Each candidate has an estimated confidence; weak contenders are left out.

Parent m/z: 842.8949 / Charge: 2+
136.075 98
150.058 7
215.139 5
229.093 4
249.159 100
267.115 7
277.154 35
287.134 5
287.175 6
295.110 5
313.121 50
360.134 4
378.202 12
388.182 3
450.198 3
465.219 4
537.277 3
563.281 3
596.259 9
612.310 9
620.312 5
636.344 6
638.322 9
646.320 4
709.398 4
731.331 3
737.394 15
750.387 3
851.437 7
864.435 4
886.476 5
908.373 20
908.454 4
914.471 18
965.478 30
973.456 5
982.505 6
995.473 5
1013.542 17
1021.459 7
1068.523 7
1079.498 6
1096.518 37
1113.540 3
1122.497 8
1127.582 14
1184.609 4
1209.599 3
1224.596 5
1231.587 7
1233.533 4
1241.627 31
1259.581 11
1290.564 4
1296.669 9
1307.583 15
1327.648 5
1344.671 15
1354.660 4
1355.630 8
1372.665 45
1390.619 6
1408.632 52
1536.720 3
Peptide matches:
  YITGQTIHVNGGMYM | 0.99
Molecular formula: C74H113N19O22S2
Calculated mass: 1683.7749 Da
Mass error: +0.2 ppm
Backbone bonds with an ion: 12 of 14
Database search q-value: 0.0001
Species: Staphylococcus aureus
Precursor neutral mass: 1683.775 Da
Ions assigned:
136.075 98 <imm(Y)>
150.058 7 <y1>
215.139 5 <int. IT>
229.093 4 <int. NGG>
249.159 100 <a2>
267.115 7 <unassigned>
277.154 35 <b2>
287.134 5 <int. TGQ>
287.175 6 <unassigned>
295.110 5 <y2-H2O>
313.121 50 <y2>
360.134 4 <int. NGGM>
378.202 12 <b3>
388.182 3 <int. TGQT>
450.198 3 <unassigned>
465.219 4 <unassigned>
537.277 3 <unassigned>
563.281 3 <b5>
596.259 9 <unassigned>
612.310 9 <b12-H2O²⁺>
620.312 5 <unassigned>
636.344 6 <unassigned>
638.322 9 <unassigned>
646.320 4 <b6-H2O>
709.398 4 <unassigned>
731.331 3 <unassigned>
737.394 15 <unassigned>
750.387 3 <unassigned>
851.437 7 <unassigned>
864.435 4 <unassigned>
886.476 5 <a8>
908.373 20 <y8>
908.454 4 <unassigned>
914.471 18 <b8>
965.478 30 <unassigned>
973.456 5 <unassigned>
982.505 6 <unassigned>
995.473 5 <unassigned>
1013.542 17 <b9>
1021.459 7 <y9>
1068.523 7 <unassigned>
1079.498 6 <unassigned>
1096.518 37 <unassigned>
1113.540 3 <unassigned>
1122.497 8 <y10>
1127.582 14 <b10>
1184.609 4 <b11>
1209.599 3 <unassigned>
1224.596 5 <b12-NH3>
1231.587 7 <unassigned>
1233.533 4 <y11-NH3>
1241.627 31 <b12>
1259.581 11 <unassigned>
1290.564 4 <y12-NH3>
1296.669 9 <unassigned>
1307.583 15 <y12>
1327.648 5 <unassigned>
1344.671 15 <a13>
1354.660 4 <b13-H2O>
1355.630 8 <b13-NH3>
1372.665 45 <b13>
1390.619 6 <y13-H2O>
1408.632 52 <y13>
1536.720 3 <unassigned>

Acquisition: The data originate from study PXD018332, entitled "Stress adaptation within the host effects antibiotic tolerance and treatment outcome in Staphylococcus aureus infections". The sample originates from Staphylococcus aureus. Insoluble protein fraction digested with trypsin by microwave-assisted digestion (60°C, 30 min), dried, dissolved in 0.1% formic acid; nanoAcquity UPLC coupled to Q Exactive, HCD fragmentation. The sample: extract: insoluble protein fraction, trypsin digest. Protease: trypsin. Instrument | Q Exactive.